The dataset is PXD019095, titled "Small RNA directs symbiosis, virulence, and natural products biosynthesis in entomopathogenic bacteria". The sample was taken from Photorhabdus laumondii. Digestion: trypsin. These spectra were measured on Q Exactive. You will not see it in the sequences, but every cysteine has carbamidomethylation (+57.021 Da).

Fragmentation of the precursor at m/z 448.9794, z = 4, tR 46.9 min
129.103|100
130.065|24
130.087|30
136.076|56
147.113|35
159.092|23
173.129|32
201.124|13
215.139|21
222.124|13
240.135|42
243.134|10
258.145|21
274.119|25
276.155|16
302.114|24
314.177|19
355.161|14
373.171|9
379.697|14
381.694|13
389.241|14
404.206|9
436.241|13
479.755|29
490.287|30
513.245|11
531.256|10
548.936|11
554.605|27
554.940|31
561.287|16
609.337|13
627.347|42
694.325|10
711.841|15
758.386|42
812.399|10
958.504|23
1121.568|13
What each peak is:
m/z 129.103: y1-H2O
m/z 130.087: y1-NH3
m/z 136.076: immonium Y
m/z 147.113: y1
m/z 159.092: immonium W
m/z 173.129: int(SL-CO)
m/z 201.124: int(SL)
m/z 215.139: a2
m/z 243.134: b2
m/z 258.145: y2-H2O
m/z 274.119: int(DW-CO)
m/z 276.155: y2
m/z 302.114: int(DW)
m/z 314.177: y5 2+
m/z 355.161: int(EKD-H2O)
m/z 373.171: int(EKD)
m/z 379.697: y6 2+
m/z 389.241: y3
m/z 436.241: y7 2+
m/z 479.755: y8 2+
m/z 490.287: y4
m/z 561.287: y9 2+
m/z 609.337: y5-H2O
m/z 627.347: y5
m/z 694.325: b11-NH3 2+
m/z 711.841: y11 2+
m/z 758.386: y6
m/z 958.504: y8
m/z 1121.568: y9
Shortlist:
  IEKDWYSLMHTIEK | secure
PTMs: none | Error: +1.1 ppm | Intensity explained: 78% | Protein match: Stringent starvation protein A (sspA, A0A6L9JJN5) | Organism: Photorhabdus laumondii | Neutral mass: 1791.888 Da